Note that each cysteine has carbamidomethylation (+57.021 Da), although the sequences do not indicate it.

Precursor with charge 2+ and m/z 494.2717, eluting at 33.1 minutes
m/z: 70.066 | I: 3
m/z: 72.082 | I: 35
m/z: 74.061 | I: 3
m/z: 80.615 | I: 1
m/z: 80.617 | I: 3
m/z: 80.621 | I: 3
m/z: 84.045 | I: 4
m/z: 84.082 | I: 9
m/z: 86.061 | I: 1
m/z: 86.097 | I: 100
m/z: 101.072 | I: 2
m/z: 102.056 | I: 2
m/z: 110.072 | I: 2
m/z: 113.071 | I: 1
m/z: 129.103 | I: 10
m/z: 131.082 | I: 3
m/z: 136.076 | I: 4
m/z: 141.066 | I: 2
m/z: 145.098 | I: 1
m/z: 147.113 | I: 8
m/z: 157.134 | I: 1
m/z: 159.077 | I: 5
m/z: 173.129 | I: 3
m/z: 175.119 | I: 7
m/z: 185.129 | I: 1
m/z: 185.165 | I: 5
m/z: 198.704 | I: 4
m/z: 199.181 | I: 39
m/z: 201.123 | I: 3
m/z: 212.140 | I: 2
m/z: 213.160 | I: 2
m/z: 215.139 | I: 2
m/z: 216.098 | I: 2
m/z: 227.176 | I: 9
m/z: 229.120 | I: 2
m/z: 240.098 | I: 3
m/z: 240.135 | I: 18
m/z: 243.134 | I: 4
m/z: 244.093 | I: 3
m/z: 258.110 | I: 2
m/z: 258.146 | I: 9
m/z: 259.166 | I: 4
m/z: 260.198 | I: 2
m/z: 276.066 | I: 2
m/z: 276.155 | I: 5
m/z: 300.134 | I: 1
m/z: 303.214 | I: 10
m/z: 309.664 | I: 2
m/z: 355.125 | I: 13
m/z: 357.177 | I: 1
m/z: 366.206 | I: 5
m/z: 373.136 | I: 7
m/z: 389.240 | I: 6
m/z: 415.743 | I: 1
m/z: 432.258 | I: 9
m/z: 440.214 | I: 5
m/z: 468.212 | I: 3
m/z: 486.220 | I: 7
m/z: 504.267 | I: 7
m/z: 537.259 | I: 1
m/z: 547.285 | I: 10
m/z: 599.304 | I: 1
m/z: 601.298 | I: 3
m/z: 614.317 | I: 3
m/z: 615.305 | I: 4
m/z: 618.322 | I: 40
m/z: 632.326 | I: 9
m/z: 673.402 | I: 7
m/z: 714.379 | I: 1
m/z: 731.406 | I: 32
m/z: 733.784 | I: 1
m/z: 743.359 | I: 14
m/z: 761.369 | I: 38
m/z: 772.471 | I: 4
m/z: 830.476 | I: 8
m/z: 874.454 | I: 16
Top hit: LLEQDIEK
Probability correct: 99%
Theoretical neutral mass: 986.5284 Da; Backbone bonds with an ion: 7 of 7; Source protein: V-type ATP synthase subunit D (atpD, A0A0B7GTZ9); Residues the ladder does not order: none
Fragment matches: 86.097 (immonium L/I), 199.181 (a2), 761.369 (y6), 874.454 (y7), 743.359 (y6-H2O), 355.125 (internal EQD-H2O), 129.103 (y1-H2O), 632.326 (y5), 84.082 (immonium K-NH3), 258.146 (y2-H2O), 227.176 (b2), 147.113 (y1), 486.220 (internal LEQD), 504.267 (y4), 373.136 (internal EQD), 389.240 (y3), 276.155 (y2), 615.305 (y5-NH3), 243.134 (internal LE), 84.045 (immonium E-H2O), 240.098 (internal EQ-H2O), 614.317 (y5-H2O), 201.123 (internal DI-CO), 244.093 (internal QD), 215.139 (internal LE-CO), 229.120 (internal DI), 102.056 (immonium E), 101.072 (immonium Q), 216.098 (internal QD-CO), 258.110 (internal EQ), 357.177 (internal QDI), 599.304 (b5)

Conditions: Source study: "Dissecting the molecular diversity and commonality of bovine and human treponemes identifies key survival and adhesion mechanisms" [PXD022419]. Conditions of this sample: organism: Treponema phagedenis; material: cell pellet. The protease here was trypsin. What were the spectra measured on? Q Exactive.